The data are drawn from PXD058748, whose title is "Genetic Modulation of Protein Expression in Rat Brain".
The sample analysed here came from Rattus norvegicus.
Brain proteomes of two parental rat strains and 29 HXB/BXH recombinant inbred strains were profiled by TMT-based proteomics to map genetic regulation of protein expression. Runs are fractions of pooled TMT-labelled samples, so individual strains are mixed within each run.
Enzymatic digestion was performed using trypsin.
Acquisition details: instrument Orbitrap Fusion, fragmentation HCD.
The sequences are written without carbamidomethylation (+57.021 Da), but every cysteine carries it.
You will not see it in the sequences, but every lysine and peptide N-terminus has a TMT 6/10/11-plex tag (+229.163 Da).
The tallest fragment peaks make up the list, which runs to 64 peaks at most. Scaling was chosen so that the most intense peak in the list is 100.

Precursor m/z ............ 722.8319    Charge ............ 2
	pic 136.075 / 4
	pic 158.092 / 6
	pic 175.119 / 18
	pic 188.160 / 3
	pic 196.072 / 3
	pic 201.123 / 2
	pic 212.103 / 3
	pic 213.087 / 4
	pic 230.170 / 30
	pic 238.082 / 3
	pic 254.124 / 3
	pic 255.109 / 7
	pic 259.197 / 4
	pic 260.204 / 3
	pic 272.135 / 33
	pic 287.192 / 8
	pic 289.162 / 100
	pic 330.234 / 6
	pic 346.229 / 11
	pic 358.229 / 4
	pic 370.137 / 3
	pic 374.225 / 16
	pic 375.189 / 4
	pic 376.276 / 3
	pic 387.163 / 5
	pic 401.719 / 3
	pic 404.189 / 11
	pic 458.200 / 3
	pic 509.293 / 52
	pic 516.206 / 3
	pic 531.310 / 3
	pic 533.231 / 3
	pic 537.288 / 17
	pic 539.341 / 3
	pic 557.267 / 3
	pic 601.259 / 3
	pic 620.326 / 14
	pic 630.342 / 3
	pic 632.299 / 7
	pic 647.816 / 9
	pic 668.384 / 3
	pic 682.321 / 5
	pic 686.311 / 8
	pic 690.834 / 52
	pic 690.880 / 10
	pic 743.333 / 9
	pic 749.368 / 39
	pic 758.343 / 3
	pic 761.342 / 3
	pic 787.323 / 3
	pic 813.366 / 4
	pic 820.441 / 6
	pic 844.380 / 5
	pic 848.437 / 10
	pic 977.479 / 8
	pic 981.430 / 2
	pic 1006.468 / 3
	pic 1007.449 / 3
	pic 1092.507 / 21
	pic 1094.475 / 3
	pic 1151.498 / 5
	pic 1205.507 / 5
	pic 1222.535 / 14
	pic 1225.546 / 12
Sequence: GSYM[+15.9949]EVEDNR
Estimated confidence: 99%
Chemical formula: C56[13C]4H94N15[15N]O23S
Precursor mass error: -0.7 ppm
Cleavages seen: 9 of 9
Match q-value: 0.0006
Precursor neutral mass: 1443.649 Da
Order not shown by the fragments: none
Fragment ions:
136.075,Y immonium
158.092,y1-17
175.119,y1
230.170,cleaved tag
259.197,a1
272.135,y2-17
287.192,b1
289.162,y2
346.229,a2
374.225,b2
387.163,y3-17
404.189,y3
509.293,a3
516.206,y4-17
533.231,y4
537.288,b3
620.326,b4-64
632.299,y5
690.834,prec-64^2
743.333,y6-18
749.368,b5-64
761.342,y6
813.366,b5
844.380,y7-64
848.437,b6-64
977.479,b7-64
1007.449,y8-64
1092.507,b8-64
1094.475,y9-64